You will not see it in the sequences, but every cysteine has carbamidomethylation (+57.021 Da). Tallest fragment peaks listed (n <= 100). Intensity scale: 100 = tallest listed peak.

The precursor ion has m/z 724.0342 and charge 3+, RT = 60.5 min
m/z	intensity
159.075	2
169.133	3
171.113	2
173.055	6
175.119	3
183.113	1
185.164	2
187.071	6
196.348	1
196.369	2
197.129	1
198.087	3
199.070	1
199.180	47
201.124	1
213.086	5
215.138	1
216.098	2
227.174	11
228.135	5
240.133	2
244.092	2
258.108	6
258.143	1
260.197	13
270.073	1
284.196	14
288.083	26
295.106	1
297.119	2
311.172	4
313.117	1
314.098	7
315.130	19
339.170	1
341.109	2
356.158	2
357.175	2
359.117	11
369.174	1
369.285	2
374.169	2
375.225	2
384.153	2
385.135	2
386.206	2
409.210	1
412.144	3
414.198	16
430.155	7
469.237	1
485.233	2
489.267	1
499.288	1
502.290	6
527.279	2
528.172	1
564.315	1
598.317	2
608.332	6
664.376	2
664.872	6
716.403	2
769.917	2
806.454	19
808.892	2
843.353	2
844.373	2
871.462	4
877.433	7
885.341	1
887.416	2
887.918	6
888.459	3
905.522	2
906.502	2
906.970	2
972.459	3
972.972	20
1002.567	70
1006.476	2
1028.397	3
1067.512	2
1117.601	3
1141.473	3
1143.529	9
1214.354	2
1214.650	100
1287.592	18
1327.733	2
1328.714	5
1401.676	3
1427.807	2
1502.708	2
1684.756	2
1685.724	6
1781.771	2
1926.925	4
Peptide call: DGDAAGEQVIPDPVGGKEFIR (99%)
Theoretical neutral mass: 2169.0702 Da
Share of listed intensity explained: 56%
Bonds covered: 13 of 20
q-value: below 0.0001
Protein match: Glutathione S-transferase omega-like 2 (SMACR_01776, A0A8S9A670)
Species: Sordaria macrospora
Neutral mass: 2169.081 Da
Peak labels: 175.119 y1, 564.315 y4, 375.225 y6++, 806.454 y7, 905.522 y8, 1002.567 y9, 1117.601 y10, 1214.650 y11, 1327.733 y12, 664.376 y12++, 906.502 y17++, 173.055 b2, 288.083 b3, 359.117 b4, 430.155 b5, 843.353 b9, 270.073 b3-H2O, 341.109 b4-H2O, 412.144 b5-H2O, 159.075 internal DA-CO, 169.133 internal PV-CO, 187.071 internal DA, 197.129 internal PV, 213.086 internal PD, 228.135 internal QV, 240.133 internal KE-H2O, 244.092 internal GDA, 258.108 internal EQ, 258.143 internal KE, 297.119 internal GEQ-H2O, 311.172 internal PVGG, 315.130 internal GEQ, 339.170 internal EQV-H2O, 357.175 internal EQV, 369.174 internal DPVG, 409.210 internal PDPV, 414.198 internal GEQV

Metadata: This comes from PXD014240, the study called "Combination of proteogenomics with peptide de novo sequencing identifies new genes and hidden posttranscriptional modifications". Sample origin: Sordaria macrospora. Experimental condition: strain: R19027 (wild type); genotype: wild type; genome: PRJNA391581; material: mycelium; time: 7 days; medium: BMM liquid medium; method: trypsin digestion, pH 8. Protease: trypsin.